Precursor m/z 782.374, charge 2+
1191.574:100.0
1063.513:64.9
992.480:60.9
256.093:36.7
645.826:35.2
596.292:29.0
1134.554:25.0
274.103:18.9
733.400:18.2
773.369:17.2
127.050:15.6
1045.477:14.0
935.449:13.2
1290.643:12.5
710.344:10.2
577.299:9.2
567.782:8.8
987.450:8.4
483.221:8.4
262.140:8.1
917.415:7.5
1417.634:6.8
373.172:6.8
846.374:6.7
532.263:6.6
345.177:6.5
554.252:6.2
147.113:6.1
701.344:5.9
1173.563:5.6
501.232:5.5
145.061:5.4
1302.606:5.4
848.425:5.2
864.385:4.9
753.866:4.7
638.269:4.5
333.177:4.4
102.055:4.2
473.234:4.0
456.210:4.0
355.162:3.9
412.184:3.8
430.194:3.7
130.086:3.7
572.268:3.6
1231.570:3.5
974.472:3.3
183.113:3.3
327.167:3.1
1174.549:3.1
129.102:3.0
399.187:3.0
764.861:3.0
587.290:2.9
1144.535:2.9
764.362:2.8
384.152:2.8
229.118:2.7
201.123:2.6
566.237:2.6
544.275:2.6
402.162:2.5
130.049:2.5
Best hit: GSEVGAAGSDRPFADK (confidence 0.99)
Mods: none
Theoretical neutral mass: 1562.7325 Da
Intensity explained: 88%
Bond coverage: 13 of 15
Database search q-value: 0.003
Protein: Homogentisate phytyltransferase 2 (KIW84_062457, A0A9D4W552)
Residues: 74-89
Protein's organism: Pisum sativum
Observed mass: 1562.733 Da
Termini: one end was not made by the enzyme
Order taken from the database: G8-S9, P12-F13
Assigned peaks:
1191.574:100.0 y(12)
1063.513:64.9 y(10)
992.480:60.9 y(9)
256.093:36.7 b(3)-H2O
645.826:35.2 y(13)++
596.292:29.0 y(12)++
1134.554:25.0 y(11)
274.103:18.9 b(3)
733.400:18.2 y(6)
773.369:17.2 p-H2O++
127.050:15.6 b(2)-H2O
1045.477:14.0 ?
935.449:13.2 ?
1290.643:12.5 y(13)
710.344:10.2 y(14)++
577.299:9.2 y(5)
567.782:8.8 y(11)++
987.450:8.4 b(11)
483.221:8.4 b(6)-H2O
262.140:8.1 y(2)
917.415:7.5 ?
1417.634:6.8 b(15)
373.172:6.8 b(4)
846.374:6.7 ?
532.263:6.6 y(10)++
345.177:6.5 a(4)
554.252:6.2 b(7)-H2O
147.113:6.1 y(1)
701.344:5.9 y(14)-H2O++
1173.563:5.6 y(12)-H2O
501.232:5.5 b(6)
145.061:5.4 b(2)
1302.606:5.4 b(14)
848.425:5.2 y(7)
864.385:4.9 ?
753.866:4.7 y(15)++
638.269:4.5 ?
333.177:4.4 y(3)
102.055:4.2 E immonium
473.234:4.0 a(6)
456.210:4.0 ?
355.162:3.9 b(4)-H2O
412.184:3.8 b(5)-H2O
430.194:3.7 b(5)
130.086:3.7 y(1)-NH3
572.268:3.6 b(7)
1231.570:3.5 b(13)
974.472:3.3 y(9)-H2O
183.113:3.3 ?
327.167:3.1 ?
1174.549:3.1 y(12)-NH3
129.102:3.0 y(1)-H2O
399.187:3.0 ?
764.861:3.0 ?
587.290:2.9 y(12)-H2O++
1144.535:2.9 ?
764.362:2.8 ?
384.152:2.8 ?
229.118:2.7 internal EV
201.123:2.6 internal EV-CO
566.237:2.6 ?
544.275:2.6 a(7)
402.162:2.5 ?
130.049:2.5 ?

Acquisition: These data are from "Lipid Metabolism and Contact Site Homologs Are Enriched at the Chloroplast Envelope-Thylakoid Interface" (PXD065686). Species of origin: Lathyrus oleraceus. Proteolysis was carried out with trypsin. These spectra were measured on Orbitrap Eclipse.